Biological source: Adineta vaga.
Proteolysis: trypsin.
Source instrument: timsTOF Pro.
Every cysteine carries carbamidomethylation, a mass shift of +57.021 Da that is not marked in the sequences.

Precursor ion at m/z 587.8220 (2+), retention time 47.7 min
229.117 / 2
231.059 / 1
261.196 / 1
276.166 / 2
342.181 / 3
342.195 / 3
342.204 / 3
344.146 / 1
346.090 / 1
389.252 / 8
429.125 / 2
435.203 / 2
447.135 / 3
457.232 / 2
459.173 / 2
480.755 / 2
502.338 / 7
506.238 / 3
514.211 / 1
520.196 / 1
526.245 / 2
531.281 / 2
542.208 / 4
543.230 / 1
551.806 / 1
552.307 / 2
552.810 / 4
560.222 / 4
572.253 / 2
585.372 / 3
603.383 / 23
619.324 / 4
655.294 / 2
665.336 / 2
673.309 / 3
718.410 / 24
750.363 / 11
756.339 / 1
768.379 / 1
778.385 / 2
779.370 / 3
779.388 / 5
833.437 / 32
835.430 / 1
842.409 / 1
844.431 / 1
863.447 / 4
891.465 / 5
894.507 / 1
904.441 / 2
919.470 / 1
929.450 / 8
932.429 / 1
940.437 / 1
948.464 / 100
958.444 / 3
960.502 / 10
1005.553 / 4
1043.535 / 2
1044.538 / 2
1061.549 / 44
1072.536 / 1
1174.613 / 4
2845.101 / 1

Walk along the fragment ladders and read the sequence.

With m/z 587.8220 and charge 2+, the precursor has a neutral mass of 1173.629 Da.

y series, read from the C-terminus, starting from water plus a proton (19.018):
y2 276.166: +257.148 = possibly E + K, or R + T (order not shown)
y3 389.252: +113.086 = L/I
y4 502.338: +113.086 = L/I
y5 603.383: +101.045 = T
y6 718.410: +115.027 = D
y7 833.437: +115.027 = D
y8 948.464: +115.027 = D
y9 1061.549: +113.085 = L/I
Remaining mass between the last y ion and MH+: 113.09 = L/I

Stepping through the b ions from the N-terminus, beginning from a proton (1.007):
b? 342.204: +341.197 = residues left unassigned
b? 457.232: +115.028 = D
b? 572.253: +115.021 = D
b? 673.309: +101.056 = T

These steps get as far as LLDDDTLL(257.148 Da), leaving the gaps open. Read L as L or I.

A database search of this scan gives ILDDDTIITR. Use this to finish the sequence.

The gap of 257.148 is TR, calculated 257.149.
Its calculated mass is 1173.624 Da, and the precursor gives 1173.629.

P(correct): 99%
Peak labels: 229.117 int. LD, 276.166 y2, 342.204 b3, 344.146 int. LDD, 346.090 int. DDD, 389.252 y3, 447.135 int. DDDT, 457.232 b4, 459.173 int. LDDD, 502.338 y4, 531.281 y9^2, 572.253 b5, 585.372 y5-18, 603.383 y5, 655.294 b6-18, 673.309 b6, 718.410 y6, 768.379 b7-18, 833.437 y7, 948.464 y8, 1043.535 y9-18, 1044.538 y9-17, 1061.549 y9